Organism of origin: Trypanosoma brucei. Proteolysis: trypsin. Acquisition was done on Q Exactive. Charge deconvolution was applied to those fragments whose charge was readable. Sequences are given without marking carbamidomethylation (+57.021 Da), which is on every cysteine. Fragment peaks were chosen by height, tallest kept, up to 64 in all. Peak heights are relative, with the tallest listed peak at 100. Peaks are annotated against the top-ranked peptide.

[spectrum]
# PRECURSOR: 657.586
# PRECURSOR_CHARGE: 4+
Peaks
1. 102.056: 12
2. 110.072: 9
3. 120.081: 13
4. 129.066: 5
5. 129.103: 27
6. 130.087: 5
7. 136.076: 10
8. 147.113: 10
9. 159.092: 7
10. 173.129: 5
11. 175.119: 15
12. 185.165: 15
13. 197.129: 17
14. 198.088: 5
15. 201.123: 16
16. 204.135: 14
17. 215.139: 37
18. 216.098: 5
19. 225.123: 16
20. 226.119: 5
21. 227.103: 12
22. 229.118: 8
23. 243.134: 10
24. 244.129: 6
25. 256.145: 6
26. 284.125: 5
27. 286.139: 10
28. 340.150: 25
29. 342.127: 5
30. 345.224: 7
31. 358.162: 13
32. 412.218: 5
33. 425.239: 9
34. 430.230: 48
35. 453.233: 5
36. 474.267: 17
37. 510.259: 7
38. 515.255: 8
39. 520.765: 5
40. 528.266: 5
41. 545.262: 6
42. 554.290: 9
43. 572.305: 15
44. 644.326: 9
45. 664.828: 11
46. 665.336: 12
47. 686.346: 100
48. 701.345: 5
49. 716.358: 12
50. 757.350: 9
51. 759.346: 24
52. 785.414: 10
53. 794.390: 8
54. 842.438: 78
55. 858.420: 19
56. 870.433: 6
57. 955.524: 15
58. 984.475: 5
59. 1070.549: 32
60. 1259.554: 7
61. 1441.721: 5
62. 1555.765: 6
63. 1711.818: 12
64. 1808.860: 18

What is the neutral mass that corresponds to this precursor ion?
2626.315 Da, found by subtracting 1.00728 from the m/z and multiplying the difference by 4.

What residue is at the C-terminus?
Lysine, written K.

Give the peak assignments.
| m/z | ion |
|---|---|
| 147.113 | y1 +K |
| 204.135 | y2 +G |
| 430.230 | y4 +PE |
| 545.262 | y5 +D |
| 644.326 | y6 +V |
| 759.346 | y7 +D |
| 858.420 | y8 +V |
| 201.123 | b2 +VT |
| 572.305 | b5 +DKQ |
| 664.828 | b12^2+ |
| 1441.721 | b13 +L |
| 1555.765 | b14 +N |
| 129.103 | y1-H2O |
| 130.087 | y1-NH3 |
| 412.218 | y4-H2O |
| 528.266 | y10-NH3^2+ |
| 554.290 | b5-H2O |
| 173.129 | a2 |
| 284.125 | PEG internal |
| 286.139 | GDL internal |
| 102.056 | imm(E) |
| 120.081 | imm(F) |

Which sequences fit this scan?
VTDKQPPKDFGDLNTLVDVDPEGK
Reliability: 99%

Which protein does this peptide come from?
Arginine kinase (Tb09.160.4560, Q38EV2), residues 117 to 140; the same sequence is also encoded elsewhere (other genes: 2).